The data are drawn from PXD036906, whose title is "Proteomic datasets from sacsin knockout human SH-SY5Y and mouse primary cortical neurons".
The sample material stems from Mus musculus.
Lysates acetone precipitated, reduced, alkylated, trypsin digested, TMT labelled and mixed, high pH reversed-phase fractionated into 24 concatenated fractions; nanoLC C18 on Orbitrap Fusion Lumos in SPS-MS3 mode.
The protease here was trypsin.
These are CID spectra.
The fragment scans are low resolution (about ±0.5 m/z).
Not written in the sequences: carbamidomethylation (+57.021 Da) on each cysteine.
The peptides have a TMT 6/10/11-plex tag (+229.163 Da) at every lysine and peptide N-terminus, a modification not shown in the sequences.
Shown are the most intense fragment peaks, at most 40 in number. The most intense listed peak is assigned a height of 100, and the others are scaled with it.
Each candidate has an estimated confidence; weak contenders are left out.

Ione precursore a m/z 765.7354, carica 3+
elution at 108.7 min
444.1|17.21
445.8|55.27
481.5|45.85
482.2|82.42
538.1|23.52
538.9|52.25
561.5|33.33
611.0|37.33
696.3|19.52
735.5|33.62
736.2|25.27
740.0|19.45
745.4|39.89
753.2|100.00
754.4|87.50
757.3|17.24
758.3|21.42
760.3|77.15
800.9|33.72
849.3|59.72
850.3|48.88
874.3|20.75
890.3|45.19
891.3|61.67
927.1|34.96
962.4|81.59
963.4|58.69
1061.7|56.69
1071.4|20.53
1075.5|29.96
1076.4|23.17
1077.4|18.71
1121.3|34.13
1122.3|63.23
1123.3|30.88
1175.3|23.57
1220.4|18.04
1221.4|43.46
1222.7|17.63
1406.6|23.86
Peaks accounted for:
  696.3 y5
  753.2 y6 +G
  890.3 y7 +H
  1121.3 y9 +CA
  561.5 y9 2+
  1220.4 y10 +V
  611.0 y10 2+
  891.3 y15 2+
  444.1 b2 +VD
  849.3 b6
  962.4 b7 +L
  1075.5 b8 +L
  538.1 b8 2+
  874.3 b14 2+
  963.4 b7 iso1
  1076.4 b8 iso1
Proposed peptide: VDAYGNLLVCAHGFNFIR
Reliability: confident
Molecular formula: C102[13C]4H160N27[15N]O27S | Theoretical neutral mass: 2294.1833 Da | From protein: Cytosolic purine 5'-nucleotidase (Nt5c2, Q3V1L4) | Residues: 112-129 | Organism: Mus musculus | Precursor neutral mass: 2294.184 Da